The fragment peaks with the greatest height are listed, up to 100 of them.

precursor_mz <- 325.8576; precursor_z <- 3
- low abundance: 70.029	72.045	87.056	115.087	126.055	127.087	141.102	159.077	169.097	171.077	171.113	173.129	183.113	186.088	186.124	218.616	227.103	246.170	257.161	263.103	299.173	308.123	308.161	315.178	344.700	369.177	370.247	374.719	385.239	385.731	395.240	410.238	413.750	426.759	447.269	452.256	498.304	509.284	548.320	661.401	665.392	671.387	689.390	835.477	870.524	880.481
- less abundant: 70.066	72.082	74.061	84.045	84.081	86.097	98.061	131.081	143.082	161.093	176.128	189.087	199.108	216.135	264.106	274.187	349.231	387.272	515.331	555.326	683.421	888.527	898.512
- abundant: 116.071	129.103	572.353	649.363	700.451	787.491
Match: STSKGQLVR 99%
Elemental formula: C40H74N14O14
Calculated monoisotopic mass: 974.5509 Da
Share of listed intensity explained: 46%
Bond coverage: 7 of 8
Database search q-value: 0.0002
From protein: Polyamine-transporting ATPase 13A3 (ATP13A3, Q9H7F0)
Location: 386-394
Species: Homo sapiens
Precursor neutral mass: 974.551 Da
Stretches of unproven order: V8-R9
Annotation: 274.187 y2, 387.272 y3, 515.331 y4, 572.353 y5, 700.451 y6, 888.527 y8, 189.087 b2, 257.161 y2-NH3, 370.247 y3-NH3, 498.304 y4-NH3, 555.326 y5-NH3, 683.421 y6-NH3, 385.239 y7-H2O++, 385.731 y7-NH3++, 870.524 y8-H2O, 171.077 b2-H2O, 161.093 a2, 186.088 internal GQ, 186.124 internal KG, 216.135 internal SK, 299.173 internal GQL, 72.082 imm V, 74.061 imm T, 84.045 imm Q-NH3, 84.081 imm K-NH3, 86.097 imm L/I

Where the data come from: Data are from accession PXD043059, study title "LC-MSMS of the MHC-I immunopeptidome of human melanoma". Taxonomy: Homo sapiens. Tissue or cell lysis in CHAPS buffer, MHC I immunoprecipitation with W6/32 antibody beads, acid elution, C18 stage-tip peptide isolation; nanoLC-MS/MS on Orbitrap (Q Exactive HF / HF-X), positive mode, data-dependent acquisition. The sample: extract: MHC class I immunoprecipitated peptides. No protease was added before measurement.